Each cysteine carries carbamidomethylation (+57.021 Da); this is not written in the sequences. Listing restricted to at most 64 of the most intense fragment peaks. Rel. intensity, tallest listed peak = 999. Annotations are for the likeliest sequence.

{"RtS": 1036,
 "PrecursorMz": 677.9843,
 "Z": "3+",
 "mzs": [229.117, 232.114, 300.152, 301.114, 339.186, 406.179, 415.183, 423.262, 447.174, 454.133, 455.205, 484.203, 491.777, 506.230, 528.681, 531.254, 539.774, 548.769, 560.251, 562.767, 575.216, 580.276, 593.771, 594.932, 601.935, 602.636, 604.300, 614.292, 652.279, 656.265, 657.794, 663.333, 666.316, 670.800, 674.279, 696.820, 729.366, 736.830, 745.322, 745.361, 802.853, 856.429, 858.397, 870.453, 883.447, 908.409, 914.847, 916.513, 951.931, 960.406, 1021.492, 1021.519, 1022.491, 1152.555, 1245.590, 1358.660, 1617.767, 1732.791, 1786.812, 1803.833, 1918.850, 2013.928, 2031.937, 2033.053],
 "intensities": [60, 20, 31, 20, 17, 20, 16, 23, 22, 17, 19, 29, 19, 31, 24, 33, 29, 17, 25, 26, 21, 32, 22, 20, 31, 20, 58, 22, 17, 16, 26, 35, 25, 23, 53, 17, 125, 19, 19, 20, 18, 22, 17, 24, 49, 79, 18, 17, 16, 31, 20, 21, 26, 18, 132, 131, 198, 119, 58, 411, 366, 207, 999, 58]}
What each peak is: 229.117 is b2; 300.152 is b3; 415.183 is b4; 506.230 is b9++; 562.767 is b10++; 575.216 is b5; 614.292 is y11-H2O++; 656.265 is b6-H2O; 674.279 is b6; 729.366 is y13++; 858.397 is y15-NH3++; 908.409 is y8; 1021.492 is y9; 1022.491 is y9 13C; 1245.590 is y11; 1358.660 is y12; 1617.767 is y14; 1732.791 is y15; 1786.812 is y16-NH3; 1803.833 is y16; 1918.850 is y17; 2031.937 is prec
Best match: LDADCVISHLSTDSFHSK [very strong, 99%]
Modifications: only the fixed ones; Elemental formula: C86H134N24O31S; Calculated mass: 2030.9368 Da; Precursor error: -2.8 ppm; Share of listed intensity explained: 71%; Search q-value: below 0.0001; Observed mass: 2030.931 Da; Order not shown by the fragments: S8-H9, S11-K18

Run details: Biological source: Saccharomyces cerevisiae. Sample conditions: strain: BY4741; material: isolated vacuoles; genotype: vps35 deletion; time: stationary phase. The proteins had been digested by trypsin. The mass spectrometer was timsTOF Pro.